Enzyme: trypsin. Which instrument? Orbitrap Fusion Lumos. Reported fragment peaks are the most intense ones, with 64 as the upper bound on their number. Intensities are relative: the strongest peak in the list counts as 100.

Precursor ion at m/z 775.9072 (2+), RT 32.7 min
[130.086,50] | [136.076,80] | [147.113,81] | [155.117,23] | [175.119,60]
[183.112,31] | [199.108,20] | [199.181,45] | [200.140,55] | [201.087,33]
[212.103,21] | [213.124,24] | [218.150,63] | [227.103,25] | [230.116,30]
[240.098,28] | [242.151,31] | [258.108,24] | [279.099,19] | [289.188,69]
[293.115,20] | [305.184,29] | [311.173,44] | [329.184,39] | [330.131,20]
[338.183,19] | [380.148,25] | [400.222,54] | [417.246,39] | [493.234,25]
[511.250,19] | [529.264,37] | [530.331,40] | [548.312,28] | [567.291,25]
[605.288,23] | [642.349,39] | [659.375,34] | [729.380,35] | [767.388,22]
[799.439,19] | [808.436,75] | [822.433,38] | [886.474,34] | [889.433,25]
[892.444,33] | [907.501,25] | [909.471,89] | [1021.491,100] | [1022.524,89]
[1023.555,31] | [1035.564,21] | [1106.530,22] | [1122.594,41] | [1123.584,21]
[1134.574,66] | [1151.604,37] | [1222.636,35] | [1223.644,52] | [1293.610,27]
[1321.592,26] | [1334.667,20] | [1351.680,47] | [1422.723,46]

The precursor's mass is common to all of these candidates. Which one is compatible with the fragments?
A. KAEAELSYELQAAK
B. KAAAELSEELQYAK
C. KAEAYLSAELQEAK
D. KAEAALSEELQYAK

A, that is, KAEAELSYELQAAK.

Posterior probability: 99%
Interpreted peaks:
130.086: y1-NH3
136.076: immonium Y
147.113: y1
183.112: b2-NH3
200.140: b2
201.087: int AE
218.150: y2
242.151: int LQ
289.188: y3
293.115: int YE
311.173: b3-H2O
329.184: b3
330.131: int EAE
380.148: int SYE
400.222: b4
417.246: y4
493.234: int ELSY
511.250: b9^2+
529.264: b5
530.331: y5
567.291: y10-H2O^2+
642.349: b6
659.375: y6
729.380: b7
767.388: precursor-NH3^2+
822.433: y7
892.444: b8
909.471: y8
1021.491: b9
1134.574: b10
1151.604: y10
1222.636: y11
1223.644: y11 isotope
1334.667: y12-NH3
1351.680: y12
1422.723: y13